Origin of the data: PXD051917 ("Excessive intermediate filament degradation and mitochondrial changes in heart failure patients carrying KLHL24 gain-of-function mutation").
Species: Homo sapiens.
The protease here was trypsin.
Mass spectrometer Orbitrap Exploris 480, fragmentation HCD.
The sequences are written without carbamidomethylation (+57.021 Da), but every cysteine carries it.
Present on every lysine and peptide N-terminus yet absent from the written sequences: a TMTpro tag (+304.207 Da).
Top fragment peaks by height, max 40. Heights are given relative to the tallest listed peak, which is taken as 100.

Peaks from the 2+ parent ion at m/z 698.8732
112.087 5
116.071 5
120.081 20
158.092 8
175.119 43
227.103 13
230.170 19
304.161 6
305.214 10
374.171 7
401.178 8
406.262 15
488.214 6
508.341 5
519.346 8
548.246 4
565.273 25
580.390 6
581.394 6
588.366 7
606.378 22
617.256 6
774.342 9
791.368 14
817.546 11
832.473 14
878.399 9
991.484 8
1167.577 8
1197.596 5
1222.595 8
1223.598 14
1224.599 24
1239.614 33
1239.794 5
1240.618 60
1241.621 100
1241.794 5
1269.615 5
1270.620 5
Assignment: TLSPEFNER
Chance of being right: 0.99
Mods: only the fixed ones
Formula: C55[13C]7H98N14[15N]2O20
Calculated monoisotopic mass: 1395.7319 Da
Error: -0.0 ppm
Cleavages seen: 6 of 8
Protein match: Extended synaptotagmin-1 (ESYT1, Q9BSJ8)
Taxon: Homo sapiens
Neutral mass: 1395.732 Da
Residues whose order the peaks leave open: P4-E5, F6-N7
Fragment matches:
imm(R-NH3)	112.087
imm(F)	120.081
y1-NH3	158.092
y1	175.119
y2	304.161
whole tag	305.214
internal-PEF	374.171
y3-NH3	401.178
b1	406.262
internal-PEFN	488.214
b2	519.346
y4-NH3	548.246
y4	565.273
b3-H2O	588.366
b3	606.378
internal-PEFNE	617.256
y6-NH3	774.342
y6	791.368
b5	832.473
y7	878.399
y8	991.484